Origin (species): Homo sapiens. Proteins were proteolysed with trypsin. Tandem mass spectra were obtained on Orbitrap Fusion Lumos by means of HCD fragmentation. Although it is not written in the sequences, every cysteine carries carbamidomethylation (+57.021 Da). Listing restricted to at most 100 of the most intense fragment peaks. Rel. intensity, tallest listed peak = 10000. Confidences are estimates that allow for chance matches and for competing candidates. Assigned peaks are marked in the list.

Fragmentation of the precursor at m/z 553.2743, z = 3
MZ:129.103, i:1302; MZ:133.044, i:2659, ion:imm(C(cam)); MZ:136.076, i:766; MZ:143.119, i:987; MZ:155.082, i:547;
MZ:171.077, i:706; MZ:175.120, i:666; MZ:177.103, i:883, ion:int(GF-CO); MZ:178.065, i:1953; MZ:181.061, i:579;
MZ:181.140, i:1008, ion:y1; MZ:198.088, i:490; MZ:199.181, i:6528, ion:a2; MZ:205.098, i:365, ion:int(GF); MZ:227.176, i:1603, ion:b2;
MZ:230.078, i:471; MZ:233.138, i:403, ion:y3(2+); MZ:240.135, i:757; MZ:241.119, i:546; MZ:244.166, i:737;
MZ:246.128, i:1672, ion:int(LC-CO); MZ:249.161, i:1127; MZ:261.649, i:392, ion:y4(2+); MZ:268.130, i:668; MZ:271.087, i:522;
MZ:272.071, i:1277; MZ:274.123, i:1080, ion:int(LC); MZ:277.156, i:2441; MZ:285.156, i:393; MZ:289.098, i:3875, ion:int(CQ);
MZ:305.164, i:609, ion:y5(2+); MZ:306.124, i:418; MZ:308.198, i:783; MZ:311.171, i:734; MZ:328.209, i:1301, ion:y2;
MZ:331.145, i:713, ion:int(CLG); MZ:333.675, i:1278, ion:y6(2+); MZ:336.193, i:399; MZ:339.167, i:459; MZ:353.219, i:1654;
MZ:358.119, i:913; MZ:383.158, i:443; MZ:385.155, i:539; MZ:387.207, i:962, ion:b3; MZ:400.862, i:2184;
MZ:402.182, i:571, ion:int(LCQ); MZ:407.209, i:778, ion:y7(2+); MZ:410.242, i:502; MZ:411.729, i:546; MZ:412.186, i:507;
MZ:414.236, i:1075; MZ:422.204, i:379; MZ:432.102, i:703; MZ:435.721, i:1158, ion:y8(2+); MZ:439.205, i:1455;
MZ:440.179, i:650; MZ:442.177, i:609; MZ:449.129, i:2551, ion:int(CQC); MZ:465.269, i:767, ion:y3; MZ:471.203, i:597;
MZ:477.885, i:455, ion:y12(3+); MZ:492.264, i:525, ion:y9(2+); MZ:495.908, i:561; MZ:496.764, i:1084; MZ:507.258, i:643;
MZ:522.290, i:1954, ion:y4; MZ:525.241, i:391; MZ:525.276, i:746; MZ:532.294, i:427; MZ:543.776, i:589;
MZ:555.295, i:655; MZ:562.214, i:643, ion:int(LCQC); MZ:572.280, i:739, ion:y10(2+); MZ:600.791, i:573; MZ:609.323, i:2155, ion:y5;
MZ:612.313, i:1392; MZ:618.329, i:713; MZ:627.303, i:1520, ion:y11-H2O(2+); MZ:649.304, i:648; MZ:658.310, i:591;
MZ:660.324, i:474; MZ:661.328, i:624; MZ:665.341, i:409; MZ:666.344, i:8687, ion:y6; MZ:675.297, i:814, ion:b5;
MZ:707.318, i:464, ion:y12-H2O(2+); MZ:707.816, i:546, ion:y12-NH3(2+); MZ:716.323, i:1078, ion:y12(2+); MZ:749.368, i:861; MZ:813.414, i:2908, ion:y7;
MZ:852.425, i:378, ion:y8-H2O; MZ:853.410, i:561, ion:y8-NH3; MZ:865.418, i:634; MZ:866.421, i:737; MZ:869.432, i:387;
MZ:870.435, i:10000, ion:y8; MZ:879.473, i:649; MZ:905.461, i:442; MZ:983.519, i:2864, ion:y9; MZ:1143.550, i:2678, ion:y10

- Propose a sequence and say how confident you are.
  LLCQCLGFGSGHFR[+6.0201]
Confidence: confident